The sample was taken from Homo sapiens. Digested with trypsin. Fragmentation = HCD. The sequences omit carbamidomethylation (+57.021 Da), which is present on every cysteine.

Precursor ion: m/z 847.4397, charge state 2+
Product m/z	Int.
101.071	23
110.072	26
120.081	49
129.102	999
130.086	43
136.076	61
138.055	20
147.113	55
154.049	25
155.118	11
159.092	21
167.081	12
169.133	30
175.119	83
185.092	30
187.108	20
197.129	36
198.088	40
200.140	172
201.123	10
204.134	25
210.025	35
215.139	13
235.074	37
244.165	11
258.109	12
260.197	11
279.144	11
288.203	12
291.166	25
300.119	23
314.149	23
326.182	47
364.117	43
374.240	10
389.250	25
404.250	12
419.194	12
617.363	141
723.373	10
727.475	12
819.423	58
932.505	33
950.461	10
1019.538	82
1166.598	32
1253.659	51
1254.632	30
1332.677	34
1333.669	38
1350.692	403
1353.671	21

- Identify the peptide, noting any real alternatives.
  GSAKPSFSISDVETIR (confident, 99%)

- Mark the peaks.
  1350.692	y12+
617.363	y5+
175.119	y1+
1019.538	y9+
819.423	y7+
120.081	immonium F
326.182	b4-H2O+
198.088	b3-H2O+
1333.669	y12-NH3+
1332.677	y12-H2O+
932.505	y8+
1166.598	y10+
389.250	y3+
419.194	internal-PSFS
288.203	y2+

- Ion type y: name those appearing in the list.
  y1, y2, y3, y5, y7, y8, y9, y10 and y12.

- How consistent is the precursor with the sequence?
  Theoretical m/z = 847.4414, thus error = -2.0 ppm.

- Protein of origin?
  1-phosphatidylinositol 4,5-bisphosphate phosphodiesterase delta-4 (PLCD4, Q9BRC7), residues 55 to 70.